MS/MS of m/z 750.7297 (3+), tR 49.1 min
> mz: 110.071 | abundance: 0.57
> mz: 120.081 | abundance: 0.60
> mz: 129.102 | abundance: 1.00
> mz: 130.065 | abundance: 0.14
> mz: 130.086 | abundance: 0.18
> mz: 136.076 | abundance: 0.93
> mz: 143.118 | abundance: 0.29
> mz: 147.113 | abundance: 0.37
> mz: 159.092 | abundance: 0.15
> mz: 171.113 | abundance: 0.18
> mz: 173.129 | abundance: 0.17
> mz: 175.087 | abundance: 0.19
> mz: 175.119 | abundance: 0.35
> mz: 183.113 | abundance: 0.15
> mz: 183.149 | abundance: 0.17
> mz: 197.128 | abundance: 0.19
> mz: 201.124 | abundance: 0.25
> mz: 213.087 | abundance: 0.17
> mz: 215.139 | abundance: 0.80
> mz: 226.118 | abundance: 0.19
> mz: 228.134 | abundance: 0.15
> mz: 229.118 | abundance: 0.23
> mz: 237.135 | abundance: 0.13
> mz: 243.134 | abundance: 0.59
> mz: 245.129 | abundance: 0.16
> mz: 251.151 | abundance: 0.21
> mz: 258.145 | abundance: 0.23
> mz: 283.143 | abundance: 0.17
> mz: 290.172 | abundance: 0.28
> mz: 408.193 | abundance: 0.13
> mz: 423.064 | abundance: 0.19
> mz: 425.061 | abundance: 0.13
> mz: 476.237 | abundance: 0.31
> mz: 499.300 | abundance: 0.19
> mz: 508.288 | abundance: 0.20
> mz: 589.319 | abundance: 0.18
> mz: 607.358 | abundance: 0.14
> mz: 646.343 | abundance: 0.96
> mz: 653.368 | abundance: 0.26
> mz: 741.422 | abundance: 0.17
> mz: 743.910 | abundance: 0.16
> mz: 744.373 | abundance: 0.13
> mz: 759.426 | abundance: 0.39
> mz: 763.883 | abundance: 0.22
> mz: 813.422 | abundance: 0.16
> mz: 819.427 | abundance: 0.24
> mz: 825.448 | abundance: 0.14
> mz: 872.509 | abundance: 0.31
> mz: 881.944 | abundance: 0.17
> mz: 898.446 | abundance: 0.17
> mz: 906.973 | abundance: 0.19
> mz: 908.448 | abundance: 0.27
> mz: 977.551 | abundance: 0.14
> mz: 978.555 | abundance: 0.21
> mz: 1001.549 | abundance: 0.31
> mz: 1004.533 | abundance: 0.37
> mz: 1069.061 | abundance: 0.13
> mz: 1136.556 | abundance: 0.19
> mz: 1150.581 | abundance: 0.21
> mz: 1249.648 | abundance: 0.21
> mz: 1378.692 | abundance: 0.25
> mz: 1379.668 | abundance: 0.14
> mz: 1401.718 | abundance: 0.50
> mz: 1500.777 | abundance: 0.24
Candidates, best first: no peptide assigned
Neutral mass: 2249.167 Da

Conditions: The analysed material came from Prevotella intermedia ATCC 25611 = DSM 20706. Recorded for this sample: strain: ATCC 25611; medium: brain-heart infusion and tryptic soy broth with hemin, vitamin K and cysteine; time: 24 h growth. The protease here was trypsin. Recorded on Orbitrap Fusion Lumos.